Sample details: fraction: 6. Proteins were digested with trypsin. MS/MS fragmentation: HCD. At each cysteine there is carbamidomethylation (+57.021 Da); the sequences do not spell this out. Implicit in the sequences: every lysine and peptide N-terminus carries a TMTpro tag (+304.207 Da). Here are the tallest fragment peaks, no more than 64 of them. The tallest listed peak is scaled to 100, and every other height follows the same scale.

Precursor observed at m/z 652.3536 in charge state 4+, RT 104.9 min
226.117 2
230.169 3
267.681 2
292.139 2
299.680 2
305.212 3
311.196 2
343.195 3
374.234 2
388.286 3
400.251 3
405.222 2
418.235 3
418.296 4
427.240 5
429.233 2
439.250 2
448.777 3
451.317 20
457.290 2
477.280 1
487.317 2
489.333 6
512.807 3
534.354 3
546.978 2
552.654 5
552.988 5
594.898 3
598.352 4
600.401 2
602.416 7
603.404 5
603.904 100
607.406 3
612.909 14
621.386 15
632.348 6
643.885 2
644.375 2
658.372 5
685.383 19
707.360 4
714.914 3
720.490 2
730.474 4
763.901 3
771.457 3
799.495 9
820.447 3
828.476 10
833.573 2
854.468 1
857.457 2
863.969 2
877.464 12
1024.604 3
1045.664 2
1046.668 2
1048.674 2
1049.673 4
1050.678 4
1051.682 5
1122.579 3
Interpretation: IALQS(ph)PQPGHIINPASM(ox)K
Confidence: near certain, 99%
Mass error: -3.7 ppm
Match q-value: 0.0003
Order not fixed by the main ion series: S5-Q7, P8-H10, P14-A15
Fragment annotation:
226.117 2 ?
230.169 3 ?
267.681 2 y2-CH4SO(2+)
292.139 2 int(PGH)
299.680 2 y2(2+)
305.212 3 cleaved tag
311.196 2 y3-CH4SO(2+)
343.195 3 y3(2+)
374.234 2 ?
388.286 3 ?
400.251 3 ?
405.222 2 int(PGHI)
418.235 3 y5-H2O(2+)
418.296 4 b1
427.240 5 y5(2+)
429.233 2 ?
439.250 2 ?
448.777 3 ?
451.317 20 y1
457.290 2 ?
477.280 1 ?
487.317 2 ?
489.333 6 b2
512.807 3 ?
534.354 3 y2-CH4SO
546.978 2 ?
552.654 5 ?
552.988 5 ?
594.898 3 ?
598.352 4 y2
600.401 2 ?
602.416 7 b3
603.404 5 ?
603.904 100 ?
607.406 3 ?
612.909 14 ?
621.386 15 y3-CH4SO
632.348 6 int(PGHIIN)
643.885 2 ?
644.375 2 ?
658.372 5 b10-H3PO4(2+)
685.383 19 y3
707.360 4 b10(2+)
714.914 3 b11-H3PO4(2+)
720.490 2 ?
730.474 4 b4
763.901 3 b11(2+)
771.457 3 b12-H3PO4(2+)
799.495 9 b5-H3PO4
820.447 3 b12(2+)
828.476 10 b13-H3PO4(2+)
833.573 2 ?
854.468 1 ?
857.457 2 ?
863.969 2 ?
877.464 12 b13(2+)
1024.604 3 b7-H3PO4
1045.664 2 ?
1046.668 2 ?
1048.674 2 ?
1049.673 4 ?
1050.678 4 ?
1051.682 5 ?
1122.579 3 b7